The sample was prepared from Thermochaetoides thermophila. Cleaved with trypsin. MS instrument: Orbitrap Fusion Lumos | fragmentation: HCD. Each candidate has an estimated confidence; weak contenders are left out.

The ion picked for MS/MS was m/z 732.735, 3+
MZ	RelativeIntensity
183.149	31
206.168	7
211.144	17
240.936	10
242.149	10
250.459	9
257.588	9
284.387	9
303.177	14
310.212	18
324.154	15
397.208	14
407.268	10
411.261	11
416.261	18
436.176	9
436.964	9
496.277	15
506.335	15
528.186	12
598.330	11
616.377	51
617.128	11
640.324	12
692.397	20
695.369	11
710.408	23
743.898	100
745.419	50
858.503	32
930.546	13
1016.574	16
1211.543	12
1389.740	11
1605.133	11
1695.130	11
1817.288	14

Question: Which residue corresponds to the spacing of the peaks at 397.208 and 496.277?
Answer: The separation is 99.069, consistent with valine (V) at residue mass 99.068.

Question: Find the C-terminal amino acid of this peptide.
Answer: Arginine, written R.

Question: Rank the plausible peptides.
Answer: ADPIVTLPPEFSALESLLQR
Chance of being right: 0.99

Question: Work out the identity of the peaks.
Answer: 183.149 = int PI-CO; 211.144 = int PI; 242.149 = int LQ; 303.177 = y2; 310.212 = int PIV; 324.154 = int PPE; 397.208 = b4; 411.261 = int PIVT; 416.261 = y3; 496.277 = b5; 616.377 = y5; 692.397 = b7-H2O; 695.369 = y12++; 710.408 = b7; 743.898 = y13++; 745.419 = y6; 858.503 = y7; 1016.574 = y9; 1389.740 = y12

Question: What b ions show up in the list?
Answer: b4, b5 and b7.

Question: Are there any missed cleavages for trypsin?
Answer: None present.

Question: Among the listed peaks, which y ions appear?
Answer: y2, y3, y5, y6, y7, y9, y12 and y13.